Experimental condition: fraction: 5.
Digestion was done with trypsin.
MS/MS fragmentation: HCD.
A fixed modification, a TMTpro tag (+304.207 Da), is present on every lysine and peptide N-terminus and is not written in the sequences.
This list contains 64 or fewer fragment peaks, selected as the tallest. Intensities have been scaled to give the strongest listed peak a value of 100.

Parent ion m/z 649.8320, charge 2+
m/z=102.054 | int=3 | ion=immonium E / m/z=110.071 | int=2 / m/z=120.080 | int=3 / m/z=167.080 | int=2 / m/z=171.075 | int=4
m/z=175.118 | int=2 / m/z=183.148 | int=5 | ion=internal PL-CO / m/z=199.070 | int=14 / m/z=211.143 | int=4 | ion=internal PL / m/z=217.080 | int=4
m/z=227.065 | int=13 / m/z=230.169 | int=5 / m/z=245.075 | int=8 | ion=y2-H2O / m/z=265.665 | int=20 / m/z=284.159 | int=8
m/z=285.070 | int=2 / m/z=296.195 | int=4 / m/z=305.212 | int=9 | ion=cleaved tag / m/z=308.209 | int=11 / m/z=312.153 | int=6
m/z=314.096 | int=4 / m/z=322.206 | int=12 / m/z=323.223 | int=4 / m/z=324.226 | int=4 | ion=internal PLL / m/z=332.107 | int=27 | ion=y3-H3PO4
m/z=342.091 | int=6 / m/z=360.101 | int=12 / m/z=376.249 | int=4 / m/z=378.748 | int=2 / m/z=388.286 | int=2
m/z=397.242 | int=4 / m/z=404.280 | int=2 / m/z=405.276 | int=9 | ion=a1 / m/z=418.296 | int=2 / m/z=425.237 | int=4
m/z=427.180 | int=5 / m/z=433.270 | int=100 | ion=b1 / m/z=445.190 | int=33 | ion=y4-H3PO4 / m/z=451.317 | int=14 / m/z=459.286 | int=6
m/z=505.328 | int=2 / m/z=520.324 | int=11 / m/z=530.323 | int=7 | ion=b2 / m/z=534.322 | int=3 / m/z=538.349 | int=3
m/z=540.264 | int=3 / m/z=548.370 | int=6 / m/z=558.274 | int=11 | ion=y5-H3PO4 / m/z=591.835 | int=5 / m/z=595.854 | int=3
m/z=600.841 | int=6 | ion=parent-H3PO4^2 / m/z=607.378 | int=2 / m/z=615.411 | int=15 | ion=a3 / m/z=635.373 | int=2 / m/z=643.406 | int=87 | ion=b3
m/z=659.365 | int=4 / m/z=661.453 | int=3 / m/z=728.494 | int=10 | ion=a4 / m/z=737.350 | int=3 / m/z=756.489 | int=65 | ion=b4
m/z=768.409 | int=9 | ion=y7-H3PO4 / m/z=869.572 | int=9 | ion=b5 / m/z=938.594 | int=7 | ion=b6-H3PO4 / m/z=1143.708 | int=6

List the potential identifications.
QPLLLS[Phospho]ED
Reliability: 99%

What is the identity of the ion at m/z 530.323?
The peak at m/z 530.323 is b2: the first 2 residues (QP), charge 1+.